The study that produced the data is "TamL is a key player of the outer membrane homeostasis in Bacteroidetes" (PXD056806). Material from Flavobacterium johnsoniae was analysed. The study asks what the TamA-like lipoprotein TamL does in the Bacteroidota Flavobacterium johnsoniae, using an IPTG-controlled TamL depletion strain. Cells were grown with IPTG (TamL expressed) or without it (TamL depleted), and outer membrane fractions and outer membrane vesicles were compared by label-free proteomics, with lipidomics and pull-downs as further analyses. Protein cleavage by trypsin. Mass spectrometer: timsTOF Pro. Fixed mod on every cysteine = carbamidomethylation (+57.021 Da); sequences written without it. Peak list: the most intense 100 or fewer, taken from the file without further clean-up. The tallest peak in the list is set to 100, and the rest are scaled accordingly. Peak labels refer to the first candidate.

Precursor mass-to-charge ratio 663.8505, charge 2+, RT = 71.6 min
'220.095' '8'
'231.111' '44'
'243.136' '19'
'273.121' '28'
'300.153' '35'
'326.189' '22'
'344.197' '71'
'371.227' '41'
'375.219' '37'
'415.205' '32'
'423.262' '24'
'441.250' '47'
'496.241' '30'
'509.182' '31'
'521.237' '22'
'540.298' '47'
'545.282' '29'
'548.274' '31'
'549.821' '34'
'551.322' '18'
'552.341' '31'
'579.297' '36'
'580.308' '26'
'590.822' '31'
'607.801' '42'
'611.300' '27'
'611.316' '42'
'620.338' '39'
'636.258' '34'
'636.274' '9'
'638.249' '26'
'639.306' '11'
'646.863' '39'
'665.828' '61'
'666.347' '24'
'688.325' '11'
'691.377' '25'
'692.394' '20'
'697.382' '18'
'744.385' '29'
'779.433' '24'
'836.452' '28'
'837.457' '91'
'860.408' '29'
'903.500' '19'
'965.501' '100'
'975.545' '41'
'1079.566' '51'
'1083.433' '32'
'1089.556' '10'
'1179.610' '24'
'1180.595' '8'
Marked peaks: 423.26 -> y3 +IYK, 551.32 -> y4 +Q, 779.43 -> y6 +VE, 836.45 -> y7 +G, 965.50 -> y8 +E, 548.27 -> b5, 1180.60 -> b10, 231.11 -> b2-H2O, 344.20 -> b3-H2O
Matches:
1. FTLEGVEQIYK, probability 0.99
Modifications: none
Share of listed intensity explained: 21%
Peptide ends: one end was not made by the enzyme
Order not fixed by the main ion series: F1-L3, V6-E7, I9-Y10